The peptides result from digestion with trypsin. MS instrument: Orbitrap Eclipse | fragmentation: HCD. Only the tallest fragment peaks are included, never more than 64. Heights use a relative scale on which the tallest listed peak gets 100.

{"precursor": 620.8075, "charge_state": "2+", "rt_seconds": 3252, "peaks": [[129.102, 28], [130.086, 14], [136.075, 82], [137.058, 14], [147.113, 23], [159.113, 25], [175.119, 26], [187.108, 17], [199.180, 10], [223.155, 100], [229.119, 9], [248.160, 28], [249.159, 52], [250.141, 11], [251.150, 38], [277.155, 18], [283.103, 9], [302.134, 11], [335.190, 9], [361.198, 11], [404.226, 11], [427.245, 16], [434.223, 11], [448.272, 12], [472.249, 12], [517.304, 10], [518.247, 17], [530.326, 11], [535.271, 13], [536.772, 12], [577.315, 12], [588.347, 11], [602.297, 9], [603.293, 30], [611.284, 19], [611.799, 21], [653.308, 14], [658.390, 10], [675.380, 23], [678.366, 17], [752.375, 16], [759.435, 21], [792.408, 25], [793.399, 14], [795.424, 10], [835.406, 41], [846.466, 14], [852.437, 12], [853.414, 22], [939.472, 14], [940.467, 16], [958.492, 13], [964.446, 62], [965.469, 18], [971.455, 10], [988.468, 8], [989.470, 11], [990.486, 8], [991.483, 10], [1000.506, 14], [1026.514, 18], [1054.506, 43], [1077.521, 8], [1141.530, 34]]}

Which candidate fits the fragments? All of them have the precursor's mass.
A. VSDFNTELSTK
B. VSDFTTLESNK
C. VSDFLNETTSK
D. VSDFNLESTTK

A, i.e. VSDFNTELSTK.

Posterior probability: 99%
Matched peaks: 147.11 -> y1, 248.16 -> y2, 335.19 -> y3, 448.27 -> y4, 577.32 -> y5, 678.37 -> y6, 792.41 -> y7, 939.47 -> y8, 1054.51 -> y9, 1141.53 -> y10, 187.11 -> b2, 302.13 -> b3, 129.10 -> y1-H2O, 130.09 -> y1-NH3, 159.11 -> a2, 611.80 -> precursor-H2O 2+
Another precursor seems to contribute: YLEC[Carbamidomethyl]SALTQR (2+), giving 175.12 -> y1, 277.16 -> b2, 404.23 -> y3, 517.30 -> y4, 588.35 -> y5, 675.38 -> y6, 835.41 -> y7, 964.45 -> y8